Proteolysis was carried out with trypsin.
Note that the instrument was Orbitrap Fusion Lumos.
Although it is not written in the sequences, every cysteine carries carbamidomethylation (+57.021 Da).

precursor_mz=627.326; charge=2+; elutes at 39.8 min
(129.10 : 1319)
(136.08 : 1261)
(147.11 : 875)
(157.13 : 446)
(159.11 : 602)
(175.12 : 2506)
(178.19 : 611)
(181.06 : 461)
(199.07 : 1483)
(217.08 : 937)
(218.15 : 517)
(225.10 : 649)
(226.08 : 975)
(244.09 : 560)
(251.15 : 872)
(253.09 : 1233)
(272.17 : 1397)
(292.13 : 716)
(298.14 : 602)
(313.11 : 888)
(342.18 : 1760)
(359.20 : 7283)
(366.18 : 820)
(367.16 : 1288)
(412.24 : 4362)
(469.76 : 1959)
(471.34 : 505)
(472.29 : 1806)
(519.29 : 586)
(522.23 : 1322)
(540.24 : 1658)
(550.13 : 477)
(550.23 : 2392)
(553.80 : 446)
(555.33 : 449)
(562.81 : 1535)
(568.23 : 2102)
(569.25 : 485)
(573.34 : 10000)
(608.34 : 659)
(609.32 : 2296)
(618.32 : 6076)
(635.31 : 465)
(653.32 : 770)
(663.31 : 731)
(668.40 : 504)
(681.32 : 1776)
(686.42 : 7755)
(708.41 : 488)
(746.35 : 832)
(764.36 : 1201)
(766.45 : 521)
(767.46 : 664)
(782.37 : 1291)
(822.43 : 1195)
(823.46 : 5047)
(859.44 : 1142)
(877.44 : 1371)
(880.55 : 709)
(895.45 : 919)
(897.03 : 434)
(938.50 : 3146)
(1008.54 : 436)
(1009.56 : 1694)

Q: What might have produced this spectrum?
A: ESVDHLTIPSR (secure, 99%)

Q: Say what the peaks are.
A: y5 (573.34); y6 (686.42); y3 (359.20); p-H2O^2 (618.32); y7^2 (412.24); y8 (938.50); y1 (175.12); b5-H2O (550.23); b5 (568.23); y8^2 (469.76); y4 (472.29); b6 (681.32); y3-NH3 (342.18); a5 (540.24); y10^2 (562.81); b2-H2O (199.07); b8-H2O (877.44); b7 (782.37); int DH (253.09); b7-H2O (764.36); b2 (217.08); b8 (895.45); int HL (251.15); int DHL (366.18); b6-H2O (663.31); int DH-CO (225.10); b3-H2O (298.14); y9^2 (519.29); y5-H2O (555.33); y10-H2O^2 (553.80)

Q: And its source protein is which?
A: Isoleucine--tRNA ligase, cytoplasmic (IARS1, P41252), residues 501 to 511.